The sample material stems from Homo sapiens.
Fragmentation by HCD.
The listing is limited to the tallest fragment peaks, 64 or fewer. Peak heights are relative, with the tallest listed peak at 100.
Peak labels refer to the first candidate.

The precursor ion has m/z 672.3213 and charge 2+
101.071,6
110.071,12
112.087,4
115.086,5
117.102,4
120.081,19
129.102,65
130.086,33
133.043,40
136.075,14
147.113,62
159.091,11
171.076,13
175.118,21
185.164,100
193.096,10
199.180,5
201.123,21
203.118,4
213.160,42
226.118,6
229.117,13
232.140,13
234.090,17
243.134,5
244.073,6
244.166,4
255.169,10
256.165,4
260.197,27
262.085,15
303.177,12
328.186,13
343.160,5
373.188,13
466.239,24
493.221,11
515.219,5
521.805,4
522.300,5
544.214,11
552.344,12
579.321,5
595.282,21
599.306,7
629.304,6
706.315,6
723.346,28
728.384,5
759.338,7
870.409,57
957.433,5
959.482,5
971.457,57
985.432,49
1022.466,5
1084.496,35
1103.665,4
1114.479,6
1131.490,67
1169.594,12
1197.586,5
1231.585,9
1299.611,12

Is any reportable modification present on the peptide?
Yes. Mods: carbamidomethylation on C3.

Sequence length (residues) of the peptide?
It contains 11 residues.

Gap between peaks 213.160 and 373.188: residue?
Here the gap is 160.028, a match for cysteine (C) with carbamidomethylation with its residue mass of 160.031.

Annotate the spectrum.
175.118: y1 +R | 232.140: y2 +G | 303.177: y3 +A | 466.239: y4 +Y | 595.282: y5 +E | 723.346: y6 +Q | 870.409: y7 +F | 971.457: y8 +T | 1131.490: y9 +C[Carbamidomethyl] | 213.160: b2 +IV | 373.188: b3 +C[Carbamidomethyl] | 706.315: y6-NH3 | 185.164: a2 | 234.090: int C[Carbamidomethyl]T-CO | 244.073: int C[Carbamidomethyl]T-H2O | 262.085: int C[Carbamidomethyl]T | 101.071: imm Q | 112.087: imm R-NH3 | 120.081: imm F | 133.043: imm C(cam) | 136.075: imm Y

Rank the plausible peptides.
1) IVC[Carbamidomethyl]TFQEYAGR (firm)

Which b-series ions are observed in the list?
b2 and b3.

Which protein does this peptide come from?
Protein S100-A3 (S100A3, P33764), residues 12 to 22.

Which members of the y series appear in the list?
y1, y2, y3, y4, y5, y6, y7, y8 and y9.

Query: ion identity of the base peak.
That peak, m/z 185.164, is a2: the first 2 residues (IV), charge 1+, minus CO.